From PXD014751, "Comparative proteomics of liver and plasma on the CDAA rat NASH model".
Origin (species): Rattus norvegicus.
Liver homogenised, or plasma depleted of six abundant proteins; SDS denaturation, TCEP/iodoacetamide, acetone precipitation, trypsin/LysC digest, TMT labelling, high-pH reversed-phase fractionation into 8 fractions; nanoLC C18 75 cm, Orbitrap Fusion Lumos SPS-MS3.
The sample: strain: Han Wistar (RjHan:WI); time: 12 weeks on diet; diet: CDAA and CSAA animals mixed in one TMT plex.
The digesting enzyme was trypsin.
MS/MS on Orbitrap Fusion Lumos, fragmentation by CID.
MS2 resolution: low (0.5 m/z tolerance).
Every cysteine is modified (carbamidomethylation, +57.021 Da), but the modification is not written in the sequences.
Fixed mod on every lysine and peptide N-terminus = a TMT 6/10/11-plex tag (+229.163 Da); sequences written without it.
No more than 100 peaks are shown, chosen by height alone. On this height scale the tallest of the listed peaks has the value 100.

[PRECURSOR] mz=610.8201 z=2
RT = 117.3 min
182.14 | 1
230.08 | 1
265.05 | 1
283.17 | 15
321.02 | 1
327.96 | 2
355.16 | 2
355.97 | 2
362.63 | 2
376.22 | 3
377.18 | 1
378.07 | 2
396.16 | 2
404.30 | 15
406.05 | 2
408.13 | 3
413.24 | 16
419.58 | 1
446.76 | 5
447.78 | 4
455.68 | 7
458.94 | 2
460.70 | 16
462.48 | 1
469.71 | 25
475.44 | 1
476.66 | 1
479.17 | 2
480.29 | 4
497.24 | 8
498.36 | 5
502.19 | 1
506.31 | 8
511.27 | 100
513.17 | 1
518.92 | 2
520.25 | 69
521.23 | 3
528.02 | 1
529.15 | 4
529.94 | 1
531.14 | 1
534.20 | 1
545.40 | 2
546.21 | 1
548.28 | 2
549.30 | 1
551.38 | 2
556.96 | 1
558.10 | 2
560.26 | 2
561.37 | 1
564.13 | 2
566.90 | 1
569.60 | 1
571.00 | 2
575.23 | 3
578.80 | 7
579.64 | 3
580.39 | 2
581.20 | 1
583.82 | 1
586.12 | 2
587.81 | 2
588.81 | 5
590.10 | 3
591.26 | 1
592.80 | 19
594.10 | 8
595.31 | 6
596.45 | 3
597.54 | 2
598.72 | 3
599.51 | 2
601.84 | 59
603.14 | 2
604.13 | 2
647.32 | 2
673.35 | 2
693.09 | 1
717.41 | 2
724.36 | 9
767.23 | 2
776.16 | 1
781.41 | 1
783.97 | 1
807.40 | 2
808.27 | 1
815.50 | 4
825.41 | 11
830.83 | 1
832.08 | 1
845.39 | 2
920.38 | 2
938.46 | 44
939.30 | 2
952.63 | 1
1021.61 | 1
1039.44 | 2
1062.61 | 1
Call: LHDETLTY
P(correct): 0.98
Molecular formula: C52[13C]4H86N11[15N]O18
Calculated monoisotopic mass: 1219.6288 Da
Precursor error: -2.5 ppm
Explained intensity: 68%
Stretches of unproven order: L1-H2
Annotation: 283.17: y2, 396.16: y3, 404.30: b5-H2O²⁺, 413.24: b5²⁺, 460.70: b6-H2O²⁺, 469.71: b6²⁺, 480.29: b2, 497.24: y4, 511.27: b7-H2O²⁺, 520.25: b7²⁺, 595.31: b3, 596.45: b3+i, 601.84: parent-H2O²⁺, 724.36: b4, 807.40: b5-H2O, 808.27: b5-H2O+i, 825.41: b5, 938.46: b6, 939.30: b6+i